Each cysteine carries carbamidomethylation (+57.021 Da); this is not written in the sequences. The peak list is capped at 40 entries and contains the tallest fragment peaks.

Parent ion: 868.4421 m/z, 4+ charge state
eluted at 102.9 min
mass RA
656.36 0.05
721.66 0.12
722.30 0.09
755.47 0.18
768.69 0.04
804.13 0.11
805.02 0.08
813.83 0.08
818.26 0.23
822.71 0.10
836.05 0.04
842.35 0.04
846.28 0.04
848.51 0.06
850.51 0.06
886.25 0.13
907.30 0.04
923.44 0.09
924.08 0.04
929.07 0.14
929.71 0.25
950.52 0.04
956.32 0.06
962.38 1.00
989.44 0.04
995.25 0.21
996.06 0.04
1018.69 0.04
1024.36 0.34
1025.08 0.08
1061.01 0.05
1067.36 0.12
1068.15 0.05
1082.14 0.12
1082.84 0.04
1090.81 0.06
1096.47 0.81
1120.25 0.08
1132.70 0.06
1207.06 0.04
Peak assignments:
y18++ 1082.14
y19++ 1132.70
y19+++ 755.47
y22+++ 886.25
y24+++ 962.38
y25+++ 995.25
y26+++ 1024.36
y27+++ 1067.36
y28+++ or b29+++ 1096.47
Sequence: LASESVVENMFTPVHDDNLK(+8)NEVIEAK(+8)PYR(+10)
How sure: favoured, 80%
Other contenders: something else (outside chance, 20%)
Measured neutral mass: 3469.739 Da

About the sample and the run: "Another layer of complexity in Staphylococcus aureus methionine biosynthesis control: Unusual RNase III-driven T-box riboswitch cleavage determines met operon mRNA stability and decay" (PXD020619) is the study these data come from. The sample is from Staphylococcus aureus subsp. aureus str. Newman. Peptides were produced with trypsin as the protease. The fragmentation method was CID. Fragment m/z values are accurate only to about 0.5.